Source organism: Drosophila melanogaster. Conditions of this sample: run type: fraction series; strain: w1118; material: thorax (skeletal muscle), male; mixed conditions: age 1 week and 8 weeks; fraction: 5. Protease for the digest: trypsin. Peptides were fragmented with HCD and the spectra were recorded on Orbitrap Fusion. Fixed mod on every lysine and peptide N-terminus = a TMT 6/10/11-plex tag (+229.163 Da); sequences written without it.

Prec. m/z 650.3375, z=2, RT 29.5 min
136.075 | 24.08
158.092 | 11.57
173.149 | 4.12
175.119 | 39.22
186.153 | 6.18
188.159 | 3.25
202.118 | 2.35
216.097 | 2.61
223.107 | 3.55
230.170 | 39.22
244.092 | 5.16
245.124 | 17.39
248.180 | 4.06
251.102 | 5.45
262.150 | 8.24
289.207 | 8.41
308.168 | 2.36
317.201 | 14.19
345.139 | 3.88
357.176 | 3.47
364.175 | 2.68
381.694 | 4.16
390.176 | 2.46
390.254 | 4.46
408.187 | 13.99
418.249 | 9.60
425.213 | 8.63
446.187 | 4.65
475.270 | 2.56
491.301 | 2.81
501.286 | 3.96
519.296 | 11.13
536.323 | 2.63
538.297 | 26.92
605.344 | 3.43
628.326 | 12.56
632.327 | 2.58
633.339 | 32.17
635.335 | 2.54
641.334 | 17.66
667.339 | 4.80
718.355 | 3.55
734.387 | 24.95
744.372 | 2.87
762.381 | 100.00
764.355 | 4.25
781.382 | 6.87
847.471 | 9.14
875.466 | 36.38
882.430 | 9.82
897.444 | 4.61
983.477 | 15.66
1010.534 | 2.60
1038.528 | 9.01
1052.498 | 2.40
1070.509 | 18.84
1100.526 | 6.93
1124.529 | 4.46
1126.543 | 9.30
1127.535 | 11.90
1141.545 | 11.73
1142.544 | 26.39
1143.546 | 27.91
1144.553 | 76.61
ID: STTNEIYSR [99%]
Mass error: -5.0 ppm
Bond coverage: 8 of 8
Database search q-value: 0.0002
Protein match: Aminopeptidase (CG5839, Q8SWX4)
Fragment matches: 175.119 [y1 +R], 262.150 [y2 +S], 425.213 [y3 +Y], 538.297 [y4 +I], 667.339 [y5 +E], 781.382 [y6 +N], 882.430 [y7 +T], 983.477 [y8 +T], 317.201 [b1 +S], 418.249 [b2 +T], 519.296 [b3 +T], 633.339 [b4 +N], 762.381 [b5 +E], 875.466 [b6 +I], 1038.528 [b7 +Y], 158.092 [y1-NH3], 245.124 [y2-NH3], 408.187 [y3-NH3], 764.355 [y6-NH3], 501.286 [b3-H2O], 744.372 [b5-H2O], 289.207 [a1], 390.254 [a2], 491.301 [a3], 605.344 [a4], 734.387 [a5], 847.471 [a6], 1010.534 [a7], 641.334 [prec-H2O++], 216.097 [int TN], 223.107 [int YS-CO], 244.092 [int NE], 251.102 [int YS], 345.139 [int TNE], 357.176 [int NEI], 446.187 [int TTNE], 136.075 [imm Y], 230.170 [tag ion]